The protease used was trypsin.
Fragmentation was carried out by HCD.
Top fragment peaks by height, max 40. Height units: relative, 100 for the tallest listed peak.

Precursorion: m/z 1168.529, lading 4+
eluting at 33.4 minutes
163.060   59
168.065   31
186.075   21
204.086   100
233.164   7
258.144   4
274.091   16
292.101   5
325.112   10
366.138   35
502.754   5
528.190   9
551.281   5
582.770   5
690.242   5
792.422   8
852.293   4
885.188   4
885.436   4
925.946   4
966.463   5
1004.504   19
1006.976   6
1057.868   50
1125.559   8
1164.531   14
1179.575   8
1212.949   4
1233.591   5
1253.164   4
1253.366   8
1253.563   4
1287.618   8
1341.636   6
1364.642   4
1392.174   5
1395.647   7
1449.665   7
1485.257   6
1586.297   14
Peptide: FLKPYTLEEQKNLTVC[+57.0215]PDGALFEQK with an N-glycan of about 1703 Da, composition not settled
Match confidence: 0.90
Other contenders: none
Observed mass: 4670.087 Da
Peak labels:
204.086: HexNAc oxonium
1057.868: Y1 3+
366.138: HexHexNAc oxonium
168.065: HexNAc-2H2O oxonium
186.075: HexNAc-H2O oxonium
1004.504: y(9)
1164.531: y(10)
1586.297: Y1 2+
528.190: Hex2HexNAc oxonium
792.422: y(7)
1125.559: Y2 3+
1287.618: Y5 3+
1179.575: Y3 3+
233.164: a(2)
551.281: y(4)
1233.591: y(21)-NH3 2+
502.754: y(9) 2+
582.770: y(10) 2+
1364.642: y(12)
258.144: y(2)-NH3